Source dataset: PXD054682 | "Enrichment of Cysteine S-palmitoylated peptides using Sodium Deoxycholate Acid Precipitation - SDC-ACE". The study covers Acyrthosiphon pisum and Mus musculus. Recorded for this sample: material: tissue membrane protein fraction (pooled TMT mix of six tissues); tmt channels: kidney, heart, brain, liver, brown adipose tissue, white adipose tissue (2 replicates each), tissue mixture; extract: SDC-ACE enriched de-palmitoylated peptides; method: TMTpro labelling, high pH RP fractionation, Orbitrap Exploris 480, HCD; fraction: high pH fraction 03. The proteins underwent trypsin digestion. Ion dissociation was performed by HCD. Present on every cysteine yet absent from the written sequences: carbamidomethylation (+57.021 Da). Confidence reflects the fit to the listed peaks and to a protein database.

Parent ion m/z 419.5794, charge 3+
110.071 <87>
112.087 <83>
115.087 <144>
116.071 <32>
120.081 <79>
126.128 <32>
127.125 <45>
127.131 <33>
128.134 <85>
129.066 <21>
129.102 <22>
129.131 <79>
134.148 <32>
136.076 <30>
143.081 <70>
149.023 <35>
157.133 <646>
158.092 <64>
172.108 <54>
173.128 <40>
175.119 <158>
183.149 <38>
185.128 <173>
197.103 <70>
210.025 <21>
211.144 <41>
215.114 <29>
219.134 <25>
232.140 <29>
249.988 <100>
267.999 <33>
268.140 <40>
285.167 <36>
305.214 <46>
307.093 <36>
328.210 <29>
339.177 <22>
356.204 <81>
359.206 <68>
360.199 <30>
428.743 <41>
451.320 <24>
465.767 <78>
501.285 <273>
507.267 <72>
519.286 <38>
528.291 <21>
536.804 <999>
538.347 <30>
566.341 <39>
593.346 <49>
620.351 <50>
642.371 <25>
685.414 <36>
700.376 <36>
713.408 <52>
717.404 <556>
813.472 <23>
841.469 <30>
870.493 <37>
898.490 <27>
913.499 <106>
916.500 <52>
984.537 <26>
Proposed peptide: ALAAGRPLFQGR
Probability: 99%
Elemental formula: C56H93N19O14 | Theoretical neutral mass: 1255.7149 Da | Precursor mass error: +1.1 ppm | Explained intensity: 74% | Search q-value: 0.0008 | Source protein: Mpv17-like protein 2 (Mpv17l2, Q8VIK2) | Residues: 12-23
Fragment ions:
112.087 → imm. R-17
115.087 → internal AA-28
120.081 → imm. F
129.066 → internal AG
143.081 → internal AA
157.133 → a2
158.092 → y1-17
175.119 → y1
183.149 → internal PL-28
185.128 → b2
211.144 → internal PL
215.114 → y2-17
232.140 → y2
285.167 → internal AGR
356.204 → internal AAGR
359.206 → y6^2+
360.199 → y3
428.743 → y7-17^2+
465.767 → y8^2+
501.285 → y9^2+
507.267 → y4
528.291 → y10-17^2+
536.804 → y10^2+
593.346 → y11^2+
620.351 → y5
700.376 → y6-17
717.404 → y6
913.499 → y8-17
984.537 → y9-17